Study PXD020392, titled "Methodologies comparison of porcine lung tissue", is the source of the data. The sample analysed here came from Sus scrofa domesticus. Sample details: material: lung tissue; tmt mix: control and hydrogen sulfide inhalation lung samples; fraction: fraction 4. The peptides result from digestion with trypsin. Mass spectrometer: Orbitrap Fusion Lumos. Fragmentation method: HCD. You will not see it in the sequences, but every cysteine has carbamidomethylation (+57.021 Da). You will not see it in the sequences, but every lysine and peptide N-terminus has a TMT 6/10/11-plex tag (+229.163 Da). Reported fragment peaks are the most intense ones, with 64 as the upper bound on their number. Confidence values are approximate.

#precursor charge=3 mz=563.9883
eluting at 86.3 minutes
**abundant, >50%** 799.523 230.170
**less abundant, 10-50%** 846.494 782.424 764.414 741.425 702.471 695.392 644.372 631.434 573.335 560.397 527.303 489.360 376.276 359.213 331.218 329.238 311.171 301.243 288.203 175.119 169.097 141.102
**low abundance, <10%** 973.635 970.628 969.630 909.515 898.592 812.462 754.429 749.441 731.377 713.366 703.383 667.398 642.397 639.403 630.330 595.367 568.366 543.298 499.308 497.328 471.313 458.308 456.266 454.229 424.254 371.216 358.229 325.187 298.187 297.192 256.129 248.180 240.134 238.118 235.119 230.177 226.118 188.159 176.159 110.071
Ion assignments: [(175.119, "y1+"), (458.308, "y4+"), (595.367, "y5+"), (298.187, "y5++"), (749.441, "y7+"), (846.494, "y8+"), (331.218, "b1+"), (543.298, "b3+"), (630.330, "b4+"), (731.377, "b5+"), (713.366, "b5-H2O+"), (703.383, "a5+"), (110.071, "immonium H"), (230.170, "tag ion")]
Leading candidate: TPDSTLPGPHVLAR
Estimated confidence: 90%
Runners-up: none in contention
Modified residues: only the fixed ones
Theoretical neutral mass: 1688.9413 Da
Error: +1.1 ppm
Explained intensity: 23%
Bond coverage: 9 of 13
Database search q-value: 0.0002
Precursor neutral mass: 1688.943 Da
Order not fixed by the main ion series: P2-D3, G8-P9, V11-A13
Probable second peptide in the scan: VPAAALK [z=2] - y1+ 376.276, y2+ 489.360, b3+ 497.328, y3+ 560.397, b4+ 568.366, y4+ 631.434, b5+ 639.403, y5+ 702.471, y6+ 799.523